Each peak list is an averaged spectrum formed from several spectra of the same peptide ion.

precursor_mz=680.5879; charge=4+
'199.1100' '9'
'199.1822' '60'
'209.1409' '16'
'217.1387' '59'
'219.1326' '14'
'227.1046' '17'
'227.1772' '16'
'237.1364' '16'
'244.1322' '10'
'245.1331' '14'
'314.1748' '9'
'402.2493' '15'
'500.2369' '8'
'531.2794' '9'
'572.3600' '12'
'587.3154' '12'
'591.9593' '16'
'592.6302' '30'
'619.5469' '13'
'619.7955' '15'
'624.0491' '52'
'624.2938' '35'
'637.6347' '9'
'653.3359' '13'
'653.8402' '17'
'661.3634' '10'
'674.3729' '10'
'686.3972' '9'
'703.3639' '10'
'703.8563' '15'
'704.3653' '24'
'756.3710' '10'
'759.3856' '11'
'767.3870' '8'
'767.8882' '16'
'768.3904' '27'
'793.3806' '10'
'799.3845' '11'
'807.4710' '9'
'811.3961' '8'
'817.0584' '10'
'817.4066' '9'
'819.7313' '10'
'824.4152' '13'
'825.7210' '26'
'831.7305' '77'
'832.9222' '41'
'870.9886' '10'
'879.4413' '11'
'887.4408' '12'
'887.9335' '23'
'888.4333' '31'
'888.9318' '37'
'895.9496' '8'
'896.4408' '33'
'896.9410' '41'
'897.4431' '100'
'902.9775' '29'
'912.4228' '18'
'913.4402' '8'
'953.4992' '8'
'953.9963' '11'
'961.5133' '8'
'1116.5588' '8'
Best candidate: ILPELKDDKEISSHDSSTNGLINR with a potassium ion in place of a proton (+37.956 Da); the site is not settled (90%)
Marked peaks: 402.2493 = y3; 572.3600 = y5; 686.3972 = y6; 961.5133 = y9; 879.4413 = y16^2+; 756.3710 = y20^3+; 799.3845 = y21^3+; 831.7305 = y22^3+; 624.0491 = y22^4+; 227.1772 = b2; 199.1822 = a2; 624.2938 = y22^4+ iso1

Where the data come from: Source species: Escherichia coli. The spectra were recorded with HCD fragmentation.